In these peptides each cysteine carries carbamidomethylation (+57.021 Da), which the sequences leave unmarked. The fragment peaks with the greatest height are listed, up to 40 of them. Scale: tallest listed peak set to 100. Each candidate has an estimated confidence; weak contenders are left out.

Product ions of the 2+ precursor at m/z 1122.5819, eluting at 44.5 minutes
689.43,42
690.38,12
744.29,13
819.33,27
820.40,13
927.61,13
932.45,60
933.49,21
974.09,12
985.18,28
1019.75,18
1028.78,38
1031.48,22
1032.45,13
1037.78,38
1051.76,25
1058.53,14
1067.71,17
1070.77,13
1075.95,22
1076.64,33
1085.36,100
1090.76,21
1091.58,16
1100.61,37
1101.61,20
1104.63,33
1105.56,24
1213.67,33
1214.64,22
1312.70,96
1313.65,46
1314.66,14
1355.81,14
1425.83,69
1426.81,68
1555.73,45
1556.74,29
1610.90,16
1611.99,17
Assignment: GLGAGHPVPSGGILVLGQDQDSLG [very strong, 99%]
Modified residues: none
Share of listed intensity explained: 78%
Bonds covered: 10 of 23
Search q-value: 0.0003
Precursor neutral mass: 2243.149 Da
Cleavage: one end was not made by the enzyme
Residues the ladder does not order: G1-L2, G3-V8, P9-G11, G12-I13, G17-Q18, D19-Q20, S22-G24
Assignments:
819.33	y8
932.45	y9 +L
1031.48	y10 +V
1314.66	y13 +GIL
1555.73	y16 +PSG
1037.78	y22^2
689.43	b8
1100.61	b13
1213.67	b14 +L
1312.70	b15 +V
1425.83	b16 +L
1610.90	b18 +GQ
927.61	b20^2 +DQ
985.18	b21^2 +D
744.29	y7-H2O
1028.78	b22^2 or y22-H2O^2
1085.36	b23^2 or y23-H2O^2
690.38	b8 isotope
820.40	y8 isotope
933.49	y9 isotope
1032.45	y10 isotope
1101.61	b13 isotope
1214.64	b14 isotope
1313.65	b15 isotope
1426.81	b16 isotope
1556.74	y16 isotope
1611.99	b18 isotope

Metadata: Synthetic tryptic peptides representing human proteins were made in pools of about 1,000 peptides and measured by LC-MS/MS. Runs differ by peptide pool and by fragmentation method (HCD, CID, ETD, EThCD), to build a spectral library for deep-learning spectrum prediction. Experimental condition: run type: standard; material: synthetic tryptic peptide pool. Peptides were fragmented with CID and the spectra were recorded on Orbitrap Fusion ETD. MS2 resolution: low (0.5 m/z tolerance). Material: synthetic peptides.